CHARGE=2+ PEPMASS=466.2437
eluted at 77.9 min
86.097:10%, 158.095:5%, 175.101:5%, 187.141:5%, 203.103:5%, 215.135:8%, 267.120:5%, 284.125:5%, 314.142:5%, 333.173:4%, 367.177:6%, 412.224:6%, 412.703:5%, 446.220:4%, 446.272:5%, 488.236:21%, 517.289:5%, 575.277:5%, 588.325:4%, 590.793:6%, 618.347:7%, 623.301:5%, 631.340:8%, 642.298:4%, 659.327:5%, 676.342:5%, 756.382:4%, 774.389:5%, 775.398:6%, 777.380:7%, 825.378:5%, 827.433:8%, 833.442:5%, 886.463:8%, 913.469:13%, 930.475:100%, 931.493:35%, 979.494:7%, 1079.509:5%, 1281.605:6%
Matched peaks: 86.097: imm. L/I, 158.095: a2, 314.142: b3, 333.173: y2, 517.289: y4, 618.347: y5
Peptide matches: {"NAQTALE(cam)K": "30%", "another sequence or form": "70%"}

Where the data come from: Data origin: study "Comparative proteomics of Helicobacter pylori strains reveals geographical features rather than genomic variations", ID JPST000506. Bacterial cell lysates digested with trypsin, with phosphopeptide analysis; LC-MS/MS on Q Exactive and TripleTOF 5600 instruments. Experimental condition: organism: Helicobacter pylori. The protease here was trypsin.